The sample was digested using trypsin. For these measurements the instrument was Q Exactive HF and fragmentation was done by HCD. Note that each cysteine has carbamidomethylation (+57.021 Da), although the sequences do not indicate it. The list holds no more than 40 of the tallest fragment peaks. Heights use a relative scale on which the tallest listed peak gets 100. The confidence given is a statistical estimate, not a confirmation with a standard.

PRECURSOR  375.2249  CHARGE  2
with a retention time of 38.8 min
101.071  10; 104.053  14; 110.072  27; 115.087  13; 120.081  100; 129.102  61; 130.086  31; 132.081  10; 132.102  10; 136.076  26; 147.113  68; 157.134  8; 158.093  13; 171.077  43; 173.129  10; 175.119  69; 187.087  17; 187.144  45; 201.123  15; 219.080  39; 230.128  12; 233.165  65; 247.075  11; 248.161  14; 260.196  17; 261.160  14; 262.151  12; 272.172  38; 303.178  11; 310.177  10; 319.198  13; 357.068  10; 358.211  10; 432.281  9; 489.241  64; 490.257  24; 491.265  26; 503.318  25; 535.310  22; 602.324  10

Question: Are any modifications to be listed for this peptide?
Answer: No modification to report.

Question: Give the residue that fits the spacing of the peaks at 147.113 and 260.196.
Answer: Delta = 113.083; match: leucine or isoleucine (L/I) (residue mass 113.084).

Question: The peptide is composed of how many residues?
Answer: 7 residues.

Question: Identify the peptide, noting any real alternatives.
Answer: TITSSLK, very likely

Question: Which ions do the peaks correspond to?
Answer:
- 147.113: y1
- 129.102: y1-H2O
- 187.144: a2
- 130.086: y1-NH3
- 490.257: b5
- 535.310: y5
- 260.196: y2

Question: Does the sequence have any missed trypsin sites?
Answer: No missed cleavages.

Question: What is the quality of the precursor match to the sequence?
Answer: We calculate m/z 375.2238, so the error is +2.9 ppm.